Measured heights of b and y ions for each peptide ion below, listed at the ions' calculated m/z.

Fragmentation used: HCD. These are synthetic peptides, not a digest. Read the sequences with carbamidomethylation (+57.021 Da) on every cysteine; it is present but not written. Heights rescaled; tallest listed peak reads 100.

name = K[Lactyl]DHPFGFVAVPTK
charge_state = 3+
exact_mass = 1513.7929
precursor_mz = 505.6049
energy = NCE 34
1170.594 | 1 b10
1071.526 | 8 b9
1062.598 | 1 y10
1000.489 | 7 b8
965.545 | 1 y9
901.420 | 42 b7
818.477 | 4 y8
761.456 | 2 y7
754.352 | 29 b6
697.330 | 5 b5
614.387 | 11 y6
550.262 | 3 b4
531.803 | 1 y10++
515.319 | 28 y5
500.748 | 1 b8++
453.209 | 27 b3
451.214 | 2 b7++
444.282 | 14 y4
377.680 | 5 b6++
349.169 | 1 b5++
345.213 | 100 y3
316.150 | 2 b2
307.697 | 1 y6++
275.635 | 1 b4++
248.160 | 18 y2
222.644 | 1 y4++
173.110 | 1 y3++
147.113 | 17 y1

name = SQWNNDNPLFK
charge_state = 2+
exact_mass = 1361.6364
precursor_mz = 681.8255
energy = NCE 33
1147.553 | 86 y9
961.474 | 65 y8
859.333 | 2 b7
847.431 | 38 y7
745.290 | 1 b6
733.388 | 22 y6
618.361 | 29 y5
574.280 | 2 y9++
516.220 | 2 b4
504.318 | 73 y4
407.265 | 8 y3
402.177 | 9 b3
294.181 | 50 y2
216.098 | 100 b2
147.113 | 27 y1

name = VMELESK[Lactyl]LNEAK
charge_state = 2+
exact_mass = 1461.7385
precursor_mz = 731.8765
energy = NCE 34
1363.677 | 13 y11
1232.637 | 62 y10
1103.594 | 50 y9
990.510 | 100 y8
861.468 | 69 y7
774.436 | 18 y6
602.285 | 13 b5
574.320 | 37 y5
461.235 | 45 y4
360.159 | 57 b3
347.193 | 8 y3
231.116 | 73 b2
218.150 | 24 y2
147.113 | 48 y1

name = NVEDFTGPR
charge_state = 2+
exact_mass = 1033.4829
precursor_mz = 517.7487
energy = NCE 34
920.447 | 4 y8
821.379 | 100 y7
692.336 | 35 y6
577.309 | 32 y5
458.188 | 1 b4
430.241 | 11 y4
343.161 | 2 b3
329.193 | 10 y3
272.172 | 3 y2
214.119 | 14 b2
175.119 | 4 y1

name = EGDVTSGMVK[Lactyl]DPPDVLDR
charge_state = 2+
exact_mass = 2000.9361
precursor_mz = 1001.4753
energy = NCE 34
1225.642 | 5 y10
1126.574 | 4 y9
926.458 | 6 y8
811.431 | 100 y7
777.308 | 3 b8
714.378 | 2 y6
646.268 | 2 b7
617.325 | 4 y5
502.298 | 14 y4
403.230 | 3 y3
302.098 | 9 b3
290.146 | 2 y2
187.071 | 2 b2
175.119 | 25 y1

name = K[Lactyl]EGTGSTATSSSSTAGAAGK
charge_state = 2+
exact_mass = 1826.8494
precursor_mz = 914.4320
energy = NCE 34
1627.741 | 9 y19
1498.698 | 46 y18
1482.655 | 4 b16
1441.677 | 11 y17
1340.629 | 61 y16
1283.607 | 28 y15
1196.575 | 54 y14
1095.528 | 70 y13
1024.491 | 100 y12
992.453 | 4 b10
923.443 | 84 y11
905.421 | 17 b9
836.411 | 47 y10
804.373 | 5 b8
749.379 | 34 y9
733.336 | 6 b7
662.347 | 35 y8
632.289 | 5 b6
627.278 | 3 b13++
575.315 | 27 y7
545.257 | 8 b5
540.246 | 9 b11++
488.235 | 22 b4
474.267 | 48 y6
403.230 | 72 y5
387.187 | 51 b3
346.208 | 24 y4
330.166 | 86 b2
275.171 | 55 y3
204.134 | 42 y2
147.113 | 13 y1

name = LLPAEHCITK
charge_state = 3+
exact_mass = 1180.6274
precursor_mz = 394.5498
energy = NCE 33
858.414 | 100 y7
787.377 | 54 y6
658.334 | 70 y5
521.275 | 63 y4
478.237 | 62 y8++
429.711 | 42 y7++
361.245 | 21 y3
329.671 | 24 y5++
248.160 | 90 y2
227.175 | 43 b2
147.113 | 88 y1

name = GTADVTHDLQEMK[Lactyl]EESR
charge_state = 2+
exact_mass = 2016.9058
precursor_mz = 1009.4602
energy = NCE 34
1473.664 | 30 y11
1336.605 | 100 y10
1221.578 | 51 y9
1108.494 | 32 y8
980.435 | 21 y7
851.393 | 45 y6
797.342 | 27 b8
737.336 | 25 y11++
391.194 | 17 y3
345.140 | 52 b4
262.151 | 48 y2
175.119 | 56 y1
159.076 | 11 b2

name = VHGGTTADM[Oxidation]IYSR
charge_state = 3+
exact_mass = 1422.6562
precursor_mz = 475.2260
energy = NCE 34
886.372 | 9 b9
800.361 | 7 y6
739.337 | 39 b8
685.334 | 9 y5
624.310 | 9 b7
553.273 | 12 b6
538.298 | 62 y4
452.225 | 7 b5
425.214 | 100 y3
370.172 | 6 b8++
343.171 | 2 y5++
312.659 | 2 b7++
294.156 | 7 b3
262.151 | 22 y2
237.135 | 39 b2
175.119 | 39 y1

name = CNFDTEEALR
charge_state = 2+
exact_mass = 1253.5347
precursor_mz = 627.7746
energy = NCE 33
1094.511 | 11 y9
980.468 | 81 y8
833.400 | 63 y7
718.373 | 62 y6
617.325 | 26 y5
488.283 | 20 y4
422.149 | 10 b3
359.240 | 16 y3
288.203 | 19 y2
275.081 | 42 b2
175.119 | 100 y1

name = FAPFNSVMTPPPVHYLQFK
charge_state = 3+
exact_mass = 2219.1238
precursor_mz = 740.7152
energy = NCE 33
1457.761 | 11 y12
1326.720 | 15 y11
1225.673 | 89 y10
1128.620 | 63 y9
1031.567 | 51 y8
952.990 | 2 y16++
934.515 | 8 y7
835.446 | 28 y6
729.384 | 3 y12++
698.387 | 13 y5
663.864 | 7 y11++
613.340 | 100 y10++
564.814 | 64 y9++
535.324 | 9 y4
516.287 | 12 y8++
463.234 | 2 b4
422.240 | 4 y3
418.227 | 11 y6++
316.166 | 6 b3
294.181 | 18 y2
219.113 | 14 b2
147.113 | 10 y1

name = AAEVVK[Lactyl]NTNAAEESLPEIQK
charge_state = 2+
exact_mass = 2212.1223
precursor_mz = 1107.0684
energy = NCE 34
1743.876 | 4 y15
1543.760 | 11 y14
1429.717 | 6 y13
1328.669 | 7 y12
1214.626 | 5 y11
1143.589 | 10 y10
1072.552 | 9 y9
943.509 | 10 y8
814.467 | 10 y7
800.397 | 2 b15++
727.435 | 7 y6
670.377 | 8 b6
614.351 | 100 y5
470.261 | 9 b5
388.255 | 16 y3
371.193 | 41 b4
275.171 | 11 y2
272.124 | 46 b3
147.113 | 4 y1
143.081 | 22 b2